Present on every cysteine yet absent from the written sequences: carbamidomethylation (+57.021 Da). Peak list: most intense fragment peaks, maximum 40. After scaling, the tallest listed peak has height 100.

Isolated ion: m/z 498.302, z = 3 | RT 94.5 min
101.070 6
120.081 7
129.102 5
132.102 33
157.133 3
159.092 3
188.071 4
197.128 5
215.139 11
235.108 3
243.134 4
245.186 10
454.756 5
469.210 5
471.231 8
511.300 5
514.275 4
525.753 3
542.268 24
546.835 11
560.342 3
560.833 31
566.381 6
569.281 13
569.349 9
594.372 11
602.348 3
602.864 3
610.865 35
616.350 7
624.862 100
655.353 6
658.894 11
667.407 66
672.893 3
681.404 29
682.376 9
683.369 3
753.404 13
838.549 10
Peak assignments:
ion	m/z
Imm-Q	101.070
y1+	132.102
y2+	245.186
b8++	454.756
b4+	471.231
b9++	511.300
a5+	514.275
b5+	542.268
b10++	560.833
internal PRLVQ	594.372
b11-NH3++	616.350
b11++	624.862
b6+	655.353
b12-NH3++	672.893
b12++	681.404
y7+	838.549
Putative peptide: REQGAIPRLVQLL
P(correct): 99%
Modified residues: none
Explained intensity: 55%
Protein match: Catenin beta-1 (CTNNB1, P35222)
Precursor neutral mass: 1491.884 Da

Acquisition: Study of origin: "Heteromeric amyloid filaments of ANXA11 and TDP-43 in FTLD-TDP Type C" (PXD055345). Organism(s): Homo sapiens. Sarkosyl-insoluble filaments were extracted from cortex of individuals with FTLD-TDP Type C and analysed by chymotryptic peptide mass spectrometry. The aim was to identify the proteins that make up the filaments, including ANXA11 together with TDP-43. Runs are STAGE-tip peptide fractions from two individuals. The digest was prepared with chymotrypsin. MS/MS on Q Exactive Plus, fragmentation by HCD.